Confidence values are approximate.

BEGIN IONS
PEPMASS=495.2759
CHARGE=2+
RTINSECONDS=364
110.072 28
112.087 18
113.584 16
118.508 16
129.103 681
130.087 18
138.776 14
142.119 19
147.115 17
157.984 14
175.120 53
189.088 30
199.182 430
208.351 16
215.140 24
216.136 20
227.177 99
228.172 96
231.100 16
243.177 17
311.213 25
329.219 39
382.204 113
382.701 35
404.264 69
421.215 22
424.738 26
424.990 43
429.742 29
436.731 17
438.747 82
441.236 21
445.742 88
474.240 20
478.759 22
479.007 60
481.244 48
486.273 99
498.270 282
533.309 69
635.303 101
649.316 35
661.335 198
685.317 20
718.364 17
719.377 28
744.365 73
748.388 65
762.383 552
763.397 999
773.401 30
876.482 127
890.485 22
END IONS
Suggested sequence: VKTYPPER, confident
Calculated mass: 988.5342 Da
Mass error: +3.1 ppm
Explained intensity: 31%
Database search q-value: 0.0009
Species: Acididesulfobacillus acetoxydans
Observed mass: 988.537 Da
Residues whose order the peaks leave open: P5-E7
Fragment ions: 762.383 -> y_6, 498.270 -> y_4, 661.335 -> y_5, 486.273 -> p-H2O++, 228.172 -> b_2, 445.742 -> y_7++, 744.365 -> y_6-H2O, 175.120 -> y_1, 481.244 -> y_4-NH3, 329.219 -> b_3, 311.213 -> b_3-H2O, 890.485 -> y_7, 112.087 -> Imm-R-NH3
Further peaks fit a co-eluting peptide: IITEETRK (2+), giving 147.115 -> y_1, 227.177 -> b_2, 404.264 -> y_3, 533.309 -> y_4, 763.397 -> y_6, 876.482 -> y_7

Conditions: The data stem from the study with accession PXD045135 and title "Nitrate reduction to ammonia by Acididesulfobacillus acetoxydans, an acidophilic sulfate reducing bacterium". The sample material stems from Acididesulfobacillus acetoxydans. Conditions of this sample: strain: DSM 29876; material: cells; medium: anoxic basal medium with glycerol and yeast extract; time: mid-exponential phase; treatment: sulfate as electron acceptor (20 mM sulfate). Digest: trypsin. Fragmentation: HCD; instrument: Orbitrap Exploris 480.